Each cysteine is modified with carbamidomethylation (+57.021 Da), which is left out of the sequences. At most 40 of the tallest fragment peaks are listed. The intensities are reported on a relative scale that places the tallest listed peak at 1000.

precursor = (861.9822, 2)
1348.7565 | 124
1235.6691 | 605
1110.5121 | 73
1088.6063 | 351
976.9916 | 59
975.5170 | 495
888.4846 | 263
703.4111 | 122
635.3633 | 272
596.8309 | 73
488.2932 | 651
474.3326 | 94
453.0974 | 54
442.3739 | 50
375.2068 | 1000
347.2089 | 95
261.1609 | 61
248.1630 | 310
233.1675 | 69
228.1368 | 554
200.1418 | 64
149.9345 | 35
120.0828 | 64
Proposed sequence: [Carbamyl]-AIFIFLSNAGGDLITK (prob. 99%)
Formula: C80H127N19O23
Theoretical neutral mass: 1721.9352 Da
Precursor error: +8.5 ppm
Intensity explained: 94%
Protein: Torsin-1B (TOR1B, O14657)
Location: 208-223
Species: Homo sapiens
Order not fixed by the main ion series: A1-I2, N8-A9, G10-D12, T15-K16
Assignments: 120.0828 -> imm. F, 200.1418 -> a2, 228.1368 -> b2, 233.1675 -> int IF-CO, 248.1630 -> y2, 261.1609 -> int IF, 347.2089 -> a3, 375.2068 -> b3, 474.3326 -> y4, 488.2932 -> b4, 635.3633 -> b5, 703.4111 -> y7, 888.4846 -> y9, 975.5170 -> y10, 1088.6063 -> y11, 1235.6691 -> y12, 1348.7565 -> y13

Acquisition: Species sampled: Homo sapiens. Proteolytic enzyme: trypsin. The fragments were produced by HCD.